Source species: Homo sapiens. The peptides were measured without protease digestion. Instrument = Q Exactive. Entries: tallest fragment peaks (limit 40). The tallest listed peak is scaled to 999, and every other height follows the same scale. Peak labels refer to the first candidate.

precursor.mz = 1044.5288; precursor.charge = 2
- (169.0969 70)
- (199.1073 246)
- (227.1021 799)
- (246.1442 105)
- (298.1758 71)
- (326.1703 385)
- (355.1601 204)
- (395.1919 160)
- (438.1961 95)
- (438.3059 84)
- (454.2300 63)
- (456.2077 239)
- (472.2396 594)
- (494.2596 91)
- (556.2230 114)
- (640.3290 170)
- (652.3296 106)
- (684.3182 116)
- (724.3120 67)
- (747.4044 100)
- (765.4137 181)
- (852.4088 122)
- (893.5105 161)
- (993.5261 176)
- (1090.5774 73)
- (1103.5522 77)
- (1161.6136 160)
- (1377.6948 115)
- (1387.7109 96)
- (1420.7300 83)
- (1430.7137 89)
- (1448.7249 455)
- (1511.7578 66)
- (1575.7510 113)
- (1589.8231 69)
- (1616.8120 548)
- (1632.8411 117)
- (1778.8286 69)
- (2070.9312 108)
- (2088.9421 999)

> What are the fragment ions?
y3 +VGA 246.1442
y5 +PE 472.2396
y7 +PA 640.3290
y16 1632.8411
b2 +PE 227.1021
b3 +Q 355.1601
b4 +T 456.2077
b6 +PV 652.3296
b7 +L 765.4137
b8 +K 893.5105
b12 1377.6948
b13 +A 1448.7249
b15 +PA 1616.8120
y5-18 454.2300
b4-18 438.1961
b7-18 747.4044
b13-18 1430.7137
a2 199.1073
a13 1420.7300
int AP 169.0969
int TPV 298.1758
int PEV 326.1703
int PAPE 395.1919
int PVLK 438.3059
int PAPEV 494.2596
int PEEEA 556.2230

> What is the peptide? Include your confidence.
  PEQTPVLKPEEEAPAPEVGA: very strong, 99%

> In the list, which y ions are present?
y3, y5, y7 and y16.

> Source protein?
Vitronectin (VTN, P04004), residues 110 to 129.